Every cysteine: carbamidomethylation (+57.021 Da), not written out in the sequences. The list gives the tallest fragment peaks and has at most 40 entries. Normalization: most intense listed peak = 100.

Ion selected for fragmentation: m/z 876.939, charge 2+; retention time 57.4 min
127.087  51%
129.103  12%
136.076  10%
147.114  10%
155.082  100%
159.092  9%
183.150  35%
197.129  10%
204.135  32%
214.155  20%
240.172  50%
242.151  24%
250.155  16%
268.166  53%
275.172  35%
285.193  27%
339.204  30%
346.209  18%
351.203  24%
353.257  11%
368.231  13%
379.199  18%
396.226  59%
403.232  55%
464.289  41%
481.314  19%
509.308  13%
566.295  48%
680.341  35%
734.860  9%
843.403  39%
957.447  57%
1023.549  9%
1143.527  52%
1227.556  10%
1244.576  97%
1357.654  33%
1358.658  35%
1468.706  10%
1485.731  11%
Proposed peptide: GPIQITWNYNYGAAGK - 99%
Explained intensity: 86%
Bonds covered: 14 of 15
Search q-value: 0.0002
Measured neutral mass: 1751.863 Da
Assigned peaks:
127.087  51% = a2
129.103  12% = y1-H2O
136.076  10% = imm Y
147.114  10% = y1
155.082  100% = b2
159.092  9% = imm W
183.150  35% = unknown
197.129  10% = unknown
204.135  32% = y2
214.155  20% = internal IQ-CO
240.172  50% = a3
242.151  24% = internal IQ
250.155  16% = b3-H2O
268.166  53% = b3
275.172  35% = y3
285.193  27% = unknown
339.204  30% = internal PIQ
346.209  18% = y4
351.203  24% = unknown
353.257  11% = unknown
368.231  13% = a4
379.199  18% = b4-NH3
396.226  59% = b4
403.232  55% = y5
464.289  41% = unknown
481.314  19% = a5
509.308  13% = b5
566.295  48% = y6
680.341  35% = y7
734.860  9% = unknown
843.403  39% = y8
957.447  57% = y9
1023.549  9% = unknown
1143.527  52% = y10
1227.556  10% = y11-NH3
1244.576  97% = y11
1357.654  33% = y12
1358.658  35% = y12 13C
1468.706  10% = unknown
1485.731  11% = y13

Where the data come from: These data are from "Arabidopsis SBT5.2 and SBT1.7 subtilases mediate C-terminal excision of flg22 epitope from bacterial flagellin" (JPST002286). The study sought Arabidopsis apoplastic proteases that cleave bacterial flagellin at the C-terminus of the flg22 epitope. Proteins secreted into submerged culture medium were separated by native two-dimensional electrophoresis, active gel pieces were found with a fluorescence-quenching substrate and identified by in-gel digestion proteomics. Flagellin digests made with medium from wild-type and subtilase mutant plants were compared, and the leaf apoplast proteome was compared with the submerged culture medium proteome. Conditions of this sample: organism: Arabidopsis thaliana; strain: Columbia; material: submerged culture medium; genotype: wild type; medium: B5 liquid medium with 1% sucrose; extract: Lys-C/trypsin digest. Proteins were cut into peptides with trypsin. Fragmentation by HCD; spectra measured on Q Exactive.